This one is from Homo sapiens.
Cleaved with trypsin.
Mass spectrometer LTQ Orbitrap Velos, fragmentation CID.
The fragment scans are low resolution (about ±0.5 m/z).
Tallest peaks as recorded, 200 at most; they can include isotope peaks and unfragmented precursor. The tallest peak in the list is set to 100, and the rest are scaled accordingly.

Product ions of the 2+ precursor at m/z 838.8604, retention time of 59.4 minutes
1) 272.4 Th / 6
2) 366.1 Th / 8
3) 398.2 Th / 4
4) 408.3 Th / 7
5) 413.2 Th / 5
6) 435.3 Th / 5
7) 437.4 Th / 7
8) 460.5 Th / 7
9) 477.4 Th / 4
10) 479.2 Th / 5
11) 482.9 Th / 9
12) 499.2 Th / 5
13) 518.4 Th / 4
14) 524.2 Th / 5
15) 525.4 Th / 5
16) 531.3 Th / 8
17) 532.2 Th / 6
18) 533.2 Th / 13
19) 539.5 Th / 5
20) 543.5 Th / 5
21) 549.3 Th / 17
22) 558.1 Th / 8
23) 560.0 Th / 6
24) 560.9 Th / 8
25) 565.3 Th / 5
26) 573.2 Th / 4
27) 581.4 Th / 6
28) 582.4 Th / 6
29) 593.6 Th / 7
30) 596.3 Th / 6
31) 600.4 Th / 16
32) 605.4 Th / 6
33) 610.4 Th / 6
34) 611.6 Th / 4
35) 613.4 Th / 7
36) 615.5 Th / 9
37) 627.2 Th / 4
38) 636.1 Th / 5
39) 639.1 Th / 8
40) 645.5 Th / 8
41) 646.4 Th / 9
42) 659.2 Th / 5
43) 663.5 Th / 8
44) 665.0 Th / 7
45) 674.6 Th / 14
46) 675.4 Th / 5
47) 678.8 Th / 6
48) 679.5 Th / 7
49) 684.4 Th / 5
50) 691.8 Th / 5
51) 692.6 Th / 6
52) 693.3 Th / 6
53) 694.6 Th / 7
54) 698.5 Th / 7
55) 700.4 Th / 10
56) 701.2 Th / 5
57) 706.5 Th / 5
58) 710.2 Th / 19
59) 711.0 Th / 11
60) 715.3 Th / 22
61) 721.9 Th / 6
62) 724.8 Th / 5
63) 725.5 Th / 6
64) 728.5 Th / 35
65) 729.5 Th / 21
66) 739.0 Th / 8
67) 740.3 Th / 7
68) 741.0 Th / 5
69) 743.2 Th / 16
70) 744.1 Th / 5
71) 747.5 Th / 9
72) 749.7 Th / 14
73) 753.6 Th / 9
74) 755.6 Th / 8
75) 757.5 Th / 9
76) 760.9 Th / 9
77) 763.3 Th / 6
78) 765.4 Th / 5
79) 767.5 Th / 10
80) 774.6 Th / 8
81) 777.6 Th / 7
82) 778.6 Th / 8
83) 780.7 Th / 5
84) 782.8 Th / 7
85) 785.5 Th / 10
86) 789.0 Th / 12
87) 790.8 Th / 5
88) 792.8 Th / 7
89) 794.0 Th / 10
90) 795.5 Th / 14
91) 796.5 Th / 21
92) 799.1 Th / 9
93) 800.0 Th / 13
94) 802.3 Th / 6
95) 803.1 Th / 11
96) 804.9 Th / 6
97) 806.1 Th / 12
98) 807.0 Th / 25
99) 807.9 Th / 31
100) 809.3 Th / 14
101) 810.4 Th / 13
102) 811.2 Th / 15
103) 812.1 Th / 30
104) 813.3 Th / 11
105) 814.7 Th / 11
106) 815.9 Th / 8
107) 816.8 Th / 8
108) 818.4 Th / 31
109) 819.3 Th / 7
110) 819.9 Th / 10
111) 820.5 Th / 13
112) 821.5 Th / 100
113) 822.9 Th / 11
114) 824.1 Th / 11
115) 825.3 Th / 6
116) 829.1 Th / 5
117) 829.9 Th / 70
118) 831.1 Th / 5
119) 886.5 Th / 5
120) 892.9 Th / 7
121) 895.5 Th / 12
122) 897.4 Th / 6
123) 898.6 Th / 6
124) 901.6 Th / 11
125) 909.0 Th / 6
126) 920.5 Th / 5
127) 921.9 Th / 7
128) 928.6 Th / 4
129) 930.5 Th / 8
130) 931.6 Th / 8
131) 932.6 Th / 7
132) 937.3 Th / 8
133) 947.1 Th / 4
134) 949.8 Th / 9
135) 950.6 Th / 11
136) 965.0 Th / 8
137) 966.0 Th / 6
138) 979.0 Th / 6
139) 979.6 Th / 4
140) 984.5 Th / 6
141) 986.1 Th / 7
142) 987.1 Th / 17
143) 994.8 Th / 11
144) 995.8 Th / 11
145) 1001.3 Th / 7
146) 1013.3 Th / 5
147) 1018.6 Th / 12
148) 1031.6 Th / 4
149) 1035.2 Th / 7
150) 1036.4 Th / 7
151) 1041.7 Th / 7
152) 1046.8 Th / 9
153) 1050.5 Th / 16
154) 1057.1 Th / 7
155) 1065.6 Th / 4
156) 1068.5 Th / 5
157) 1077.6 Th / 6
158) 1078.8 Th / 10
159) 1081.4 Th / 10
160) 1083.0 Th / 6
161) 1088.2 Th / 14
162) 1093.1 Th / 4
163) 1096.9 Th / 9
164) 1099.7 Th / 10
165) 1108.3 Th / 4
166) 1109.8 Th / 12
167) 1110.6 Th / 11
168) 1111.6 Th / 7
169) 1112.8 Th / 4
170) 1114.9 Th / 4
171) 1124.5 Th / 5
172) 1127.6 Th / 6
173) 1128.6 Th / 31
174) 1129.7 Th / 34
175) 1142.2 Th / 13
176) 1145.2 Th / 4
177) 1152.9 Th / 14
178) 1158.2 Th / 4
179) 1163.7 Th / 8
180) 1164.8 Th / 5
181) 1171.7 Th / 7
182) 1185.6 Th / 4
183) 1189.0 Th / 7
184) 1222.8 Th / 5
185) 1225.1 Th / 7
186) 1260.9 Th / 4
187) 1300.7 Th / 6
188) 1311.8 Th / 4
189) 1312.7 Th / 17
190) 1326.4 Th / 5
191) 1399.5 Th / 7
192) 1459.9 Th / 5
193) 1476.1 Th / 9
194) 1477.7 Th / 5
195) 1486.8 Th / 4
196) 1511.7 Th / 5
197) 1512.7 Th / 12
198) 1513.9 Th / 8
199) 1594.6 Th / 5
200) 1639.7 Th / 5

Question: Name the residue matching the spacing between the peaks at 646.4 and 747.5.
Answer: Spacing 101.1 -> threonine (T), residue mass 101.0.

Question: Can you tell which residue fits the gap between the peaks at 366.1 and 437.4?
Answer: A gap of 71.3 fits alanine (A), residue mass 71.0.

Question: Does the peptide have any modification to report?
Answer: Yes - oxidation on M15.

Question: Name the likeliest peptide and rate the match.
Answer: STMDNPTTTQYASLM(ox) [99%]

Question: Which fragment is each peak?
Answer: 366.1 = y3, 435.3 = b4, 437.4 = y4, 531.3 = b5-H2O, 549.3 = b5, 600.4 = y5, 646.4 = b6, 728.5 = y6, 729.5 = y6 iso1, 747.5 = b7, 829.9 = prec-H2O++, 930.5 = y8, 1031.6 = y9, 1077.6 = b10, 1128.6 = y10, 1511.7 = b14

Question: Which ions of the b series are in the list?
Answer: b4, b5, b6, b7, b10 and b14.